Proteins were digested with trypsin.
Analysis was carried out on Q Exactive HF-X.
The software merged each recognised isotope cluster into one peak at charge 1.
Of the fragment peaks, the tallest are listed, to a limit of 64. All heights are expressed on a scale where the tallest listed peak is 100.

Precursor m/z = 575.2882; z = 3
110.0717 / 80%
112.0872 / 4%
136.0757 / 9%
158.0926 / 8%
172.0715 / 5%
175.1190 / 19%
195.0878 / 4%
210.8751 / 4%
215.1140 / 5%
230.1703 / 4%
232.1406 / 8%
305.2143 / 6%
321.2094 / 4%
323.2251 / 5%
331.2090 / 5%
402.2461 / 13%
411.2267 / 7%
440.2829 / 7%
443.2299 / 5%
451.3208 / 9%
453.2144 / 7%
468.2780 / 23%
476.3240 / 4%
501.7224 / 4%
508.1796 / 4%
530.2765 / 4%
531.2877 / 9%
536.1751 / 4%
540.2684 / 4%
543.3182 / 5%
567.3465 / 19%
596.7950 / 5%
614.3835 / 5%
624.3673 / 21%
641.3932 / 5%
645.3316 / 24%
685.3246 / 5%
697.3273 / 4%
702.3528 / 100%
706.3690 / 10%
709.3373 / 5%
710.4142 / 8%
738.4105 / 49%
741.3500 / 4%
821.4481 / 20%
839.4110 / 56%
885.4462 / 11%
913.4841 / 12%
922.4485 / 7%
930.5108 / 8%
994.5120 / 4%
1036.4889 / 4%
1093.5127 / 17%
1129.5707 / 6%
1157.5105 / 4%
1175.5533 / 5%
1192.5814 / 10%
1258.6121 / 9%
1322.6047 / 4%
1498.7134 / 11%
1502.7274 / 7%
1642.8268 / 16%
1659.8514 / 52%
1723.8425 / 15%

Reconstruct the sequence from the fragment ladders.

Charge 3+ and m/z 575.2882 put the neutral mass of the precursor at 1722.843 Da.

y ions read from the C-terminal end; the starting point is water plus a proton (19.018):
y1 175.1190: +156.1012 = R
y2 232.1406: +57.0216 = G
y3 331.2090: +99.0684 = V
y4 402.2461: +71.0371 = A
y5 531.2877: +129.0416 = E
y6 645.3316: +114.0439 = N
y7 702.3528: +57.0212 = G
y8 839.4110: +137.0582 = H
y? 1157.5105: +318.0995 = a gap, left open
Remaining mass between the last y ion and MH+: 566.34 = possibly V + Y, after taking off the terminal +304.21

b ladder as read from the N-terminus, with a proton (1.007) as the base:
b1 468.2780: +467.2707 = Y with the terminal +304.21
b2 567.3465: +99.0685 = V
b3 624.3673: +57.0208 = G
b4 738.4105: +114.0432 = N
b5 885.4462: +147.0357 = M(+15.99)
b? 1322.6047: +437.1585 = a gap, left open

Spectrum assigned to [TMTpro]-YVGNM[Oxidation]HGNEAVGR (calc. 1722.843 Da).

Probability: 0.99
Annotated peaks: 175.1190 = y1 | 232.1406 = y2 | 331.2090 = y3 | 402.2461 = y4 | 531.2877 = y5 | 645.3316 = y6 | 702.3528 = y7 | 839.4110 = y8 | 1157.5105 = y11 | 468.2780 = b1 | 567.3465 = b2 | 624.3673 = b3 | 738.4105 = b4 | 885.4462 = b5 | 540.2684 = b7++ | 1322.6047 = b9 | 697.3273 = b10++ | 158.0926 = y1-NH3 | 215.1140 = y2-NH3 | 685.3246 = y7-NH3 | 922.4485 = y9-CH4SO | 1036.4889 = y10-CH4SO | 1093.5127 = y11-CH4SO | 1192.5814 = y12-CH4SO | 821.4481 = b5-CH4SO | 1129.5707 = b8-CH4SO | 1175.5533 = b8-H2O | 1258.6121 = b9-CH4SO | 440.2829 = a1 | 710.4142 = a4 | 1723.8425 = prec | 172.0715 = internal GN | 195.0878 = internal HG | 110.0717 = immonium H | 112.0872 = immonium R-NH3 | 136.0757 = immonium Y | 305.2143 = cleaved tag